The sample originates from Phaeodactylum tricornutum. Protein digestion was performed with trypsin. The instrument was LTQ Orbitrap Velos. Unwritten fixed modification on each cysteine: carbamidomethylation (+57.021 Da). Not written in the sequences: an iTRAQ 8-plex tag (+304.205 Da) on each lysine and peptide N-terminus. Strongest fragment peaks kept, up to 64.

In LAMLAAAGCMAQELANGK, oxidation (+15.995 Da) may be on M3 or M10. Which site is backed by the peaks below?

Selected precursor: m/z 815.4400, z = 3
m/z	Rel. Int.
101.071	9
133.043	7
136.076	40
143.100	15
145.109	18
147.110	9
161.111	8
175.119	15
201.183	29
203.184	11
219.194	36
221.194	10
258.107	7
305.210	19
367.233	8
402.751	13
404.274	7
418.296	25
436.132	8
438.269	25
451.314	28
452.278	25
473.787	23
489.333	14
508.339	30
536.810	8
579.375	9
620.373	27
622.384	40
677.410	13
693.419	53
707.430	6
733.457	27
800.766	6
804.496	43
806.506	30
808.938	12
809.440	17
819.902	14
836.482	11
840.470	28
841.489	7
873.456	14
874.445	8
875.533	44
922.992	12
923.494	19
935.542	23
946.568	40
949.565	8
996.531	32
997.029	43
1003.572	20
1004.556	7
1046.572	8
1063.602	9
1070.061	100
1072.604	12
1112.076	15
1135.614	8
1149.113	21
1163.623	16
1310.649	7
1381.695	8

Answer: M10 (LAMLAAAGCM(ox)AQELANGK). Ion(s) b5 at 804.496, b6 at 875.533 and b7 at 946.568: match for M10, no match for M3.

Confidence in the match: 99%
Peaks accounted for:
| m/z | ion |
|---|---|
| 451.314 | y1 +K |
| 508.339 | y2 +G |
| 622.384 | y3 +N |
| 693.419 | y4 +A |
| 806.506 | y5 +L |
| 935.542 | y6 +E |
| 1063.602 | y7 +Q |
| 418.296 | b1 +L |
| 489.333 | b2 +A |
| 620.373 | b3 +M |
| 733.457 | b4 +L |
| 804.496 | b5 +A |
| 875.533 | b6 +A |
| 946.568 | b7 +A |
| 1163.623 | b9 +GC |
| 1310.649 | b10 +M(ox) |
| 1381.695 | b11 +A |
| 1046.572 | y7-17 |
| 809.440 | precursor-18(3+) |
| 258.107 | int. QE |
| 436.132 | int. AGCM(ox) |
| 101.071 | immonium Q |
| 133.043 | immonium C(cam) |
| 305.210 | whole tag |